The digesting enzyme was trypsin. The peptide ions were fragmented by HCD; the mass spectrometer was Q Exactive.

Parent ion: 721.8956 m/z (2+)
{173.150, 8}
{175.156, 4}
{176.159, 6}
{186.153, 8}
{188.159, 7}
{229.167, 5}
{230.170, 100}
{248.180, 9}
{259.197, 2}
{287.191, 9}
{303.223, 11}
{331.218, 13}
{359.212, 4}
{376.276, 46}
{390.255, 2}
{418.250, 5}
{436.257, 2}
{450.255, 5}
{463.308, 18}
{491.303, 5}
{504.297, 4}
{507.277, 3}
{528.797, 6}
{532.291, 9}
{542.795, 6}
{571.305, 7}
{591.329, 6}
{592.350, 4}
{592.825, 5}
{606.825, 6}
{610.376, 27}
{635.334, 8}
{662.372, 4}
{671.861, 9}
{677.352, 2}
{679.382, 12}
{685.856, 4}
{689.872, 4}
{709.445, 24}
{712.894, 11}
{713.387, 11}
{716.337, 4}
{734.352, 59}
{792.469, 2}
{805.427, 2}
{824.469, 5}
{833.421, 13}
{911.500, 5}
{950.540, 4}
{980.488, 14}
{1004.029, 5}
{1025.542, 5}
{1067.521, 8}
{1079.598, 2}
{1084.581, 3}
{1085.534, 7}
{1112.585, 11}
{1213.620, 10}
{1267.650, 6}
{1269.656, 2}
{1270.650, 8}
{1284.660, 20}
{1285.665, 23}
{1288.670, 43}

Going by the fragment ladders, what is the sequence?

Neutral precursor mass: 1441.777 Da, from m/z 721.8956 at charge 2+.

From a start of water plus a proton (19.018), the y ions read from the C-terminal end:
y1 376.276: +357.258 = K(+229.16)
y2 463.308: +87.032 = S
y3 610.376: +147.068 = F
y4 709.445: +99.069 = V
y5 824.469: +115.024 = D
y6 911.500: +87.031 = S
y7 1025.542: +114.042 = N
y8 1112.585: +87.043 = S
Difference between MH+ and the last y ion: 330.20 = T with the terminal +229.16

Start at 1.007 (a proton) and follow the b series from the N-terminus:
b1 331.218: +330.211 = T with the terminal +229.16
b2 418.250: +87.032 = S
b3 532.291: +114.041 = N
b5 734.352: +202.061 = maybe A + M, or D + S; order not shown
b6 833.421: +99.069 = V
b7 980.488: +147.067 = F
b8 1067.521: +87.033 = S
From the last b ion to the whole peptide (MH+, less water): 357.25 = K(+229.16)

The peptide in the match is (+229.16)-TSNSDVFSK(+229.16), at 1441.782 Da by calculation.

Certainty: 99%
Peak annotations:
y1: 376.276
y2: 463.308
y3: 610.376
y4: 709.445
y5: 824.469
y6: 911.500
y7: 1025.542
y8: 1112.585
b1: 331.218
b2: 418.250
b3: 532.291
b5: 734.352
b6: 833.421
b7: 980.488
b8: 1067.521
b5-H2O: 716.337
a1: 303.223
a2: 390.255
a3: 504.297
a6: 805.427
precursor-H2O 2+: 712.894
precursor-NH3 2+: 713.387
tag ion: 230.170